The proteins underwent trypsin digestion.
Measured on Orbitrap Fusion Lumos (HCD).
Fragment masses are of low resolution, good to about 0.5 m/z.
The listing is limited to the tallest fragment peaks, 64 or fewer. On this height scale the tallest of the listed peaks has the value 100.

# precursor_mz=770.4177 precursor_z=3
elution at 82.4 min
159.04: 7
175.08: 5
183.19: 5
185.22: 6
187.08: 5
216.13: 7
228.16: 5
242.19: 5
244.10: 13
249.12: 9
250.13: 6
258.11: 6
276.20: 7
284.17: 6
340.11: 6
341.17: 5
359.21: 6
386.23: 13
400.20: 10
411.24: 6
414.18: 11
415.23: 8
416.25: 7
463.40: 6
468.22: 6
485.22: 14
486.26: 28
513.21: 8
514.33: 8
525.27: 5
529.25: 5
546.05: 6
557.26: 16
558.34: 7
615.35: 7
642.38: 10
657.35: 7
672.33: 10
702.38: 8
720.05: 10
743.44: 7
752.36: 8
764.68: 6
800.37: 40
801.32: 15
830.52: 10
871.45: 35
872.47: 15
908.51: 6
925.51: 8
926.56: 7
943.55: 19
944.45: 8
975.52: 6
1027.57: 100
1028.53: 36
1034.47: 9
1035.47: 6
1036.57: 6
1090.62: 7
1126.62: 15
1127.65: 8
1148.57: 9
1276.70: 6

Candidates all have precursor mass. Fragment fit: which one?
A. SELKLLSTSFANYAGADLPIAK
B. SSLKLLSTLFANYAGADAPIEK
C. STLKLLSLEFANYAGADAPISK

The peptide is SSLKLLSTLFANYAGADAPIEK (B).

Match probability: 0.99
Annotated peaks: b2 (175.08), y4++ (244.10), y2-H2O (258.11), y2 (276.20), y4-H2O (468.22), y4 (486.26), b5 (529.25), y5 (557.26), y5 iso1 (558.34), b6 (642.38), y6 (672.33), b13++ (720.05), y7 (743.44), y8 (800.37), y8 iso1 (801.32), b8 (830.52), y9 (871.45), y9 iso1 (872.47), b9-H2O (925.51), b9 (943.55), b9 iso1 (944.45), y10 (1034.47), y10 iso1 (1035.47), b10 (1090.62), y11 (1148.57)